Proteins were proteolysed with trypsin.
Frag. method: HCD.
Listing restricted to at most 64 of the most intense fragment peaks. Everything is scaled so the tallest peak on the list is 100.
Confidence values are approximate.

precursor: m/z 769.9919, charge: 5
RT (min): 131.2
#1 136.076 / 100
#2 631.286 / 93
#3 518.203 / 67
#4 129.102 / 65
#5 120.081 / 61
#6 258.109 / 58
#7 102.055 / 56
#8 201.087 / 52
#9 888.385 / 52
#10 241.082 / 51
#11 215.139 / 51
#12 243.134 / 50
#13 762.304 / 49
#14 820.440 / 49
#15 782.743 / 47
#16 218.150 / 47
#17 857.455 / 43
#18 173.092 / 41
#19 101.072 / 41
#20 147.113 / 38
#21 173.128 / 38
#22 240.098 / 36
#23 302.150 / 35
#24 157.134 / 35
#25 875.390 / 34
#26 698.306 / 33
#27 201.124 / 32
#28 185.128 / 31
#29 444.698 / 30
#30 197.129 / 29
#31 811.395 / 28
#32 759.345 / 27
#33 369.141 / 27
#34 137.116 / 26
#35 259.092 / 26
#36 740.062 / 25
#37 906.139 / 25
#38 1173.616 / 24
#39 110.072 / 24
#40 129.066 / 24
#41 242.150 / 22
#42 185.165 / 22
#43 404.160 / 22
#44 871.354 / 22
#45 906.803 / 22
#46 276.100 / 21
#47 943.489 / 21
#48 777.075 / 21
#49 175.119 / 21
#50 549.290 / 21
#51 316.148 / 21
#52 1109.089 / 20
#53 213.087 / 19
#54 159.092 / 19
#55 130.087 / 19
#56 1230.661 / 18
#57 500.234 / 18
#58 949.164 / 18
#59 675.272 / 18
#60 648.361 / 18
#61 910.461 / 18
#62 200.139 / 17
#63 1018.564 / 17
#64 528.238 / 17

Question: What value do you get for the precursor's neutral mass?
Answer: Take the m/z, subtract 1.00728, multiply what remains by 5, and you get 3844.923 Da.

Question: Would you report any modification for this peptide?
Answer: Yes; oxidation on M1.

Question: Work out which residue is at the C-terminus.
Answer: K (lysine).

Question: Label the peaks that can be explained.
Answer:
- Q immonium, 101.072
- E immonium, 102.055
- y1-H2O+, 129.102
- y1-NH3+, 130.087
- y1+, 147.113
- y2-H2O+, 200.139
- y2-NH3+, 201.124
- y2+, 218.150
- b2+, 276.100
- b3+, 404.160
- QELE internal, 500.234
- b4+, 518.203
- y5+, 549.290
- b5+, 631.286
- y6+, 648.361
- b6+, 759.345
- y20+++, 782.743
- y21+++, 820.440
- b7-NH3+, 871.354
- b7+, 888.385
- y23+++, 906.139
- y19++, 1109.089
- y20++, 1173.616

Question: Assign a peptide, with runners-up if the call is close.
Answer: {"M(+15.99)QQNIQELEEQLEEEESARQKLQLEKVTTEAK": "confident"}

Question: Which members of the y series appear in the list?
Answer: y1, y2, y5, y6, y19, y20, y21 and y23.

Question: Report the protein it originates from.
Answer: Myosin-9 (MYH9, P35579), residues 941 to 972.

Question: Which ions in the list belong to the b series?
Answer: b2, b3, b4, b5, b6 and b7.

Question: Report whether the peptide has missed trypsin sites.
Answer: The number of missed sites is 3: after R19, K21 and K26.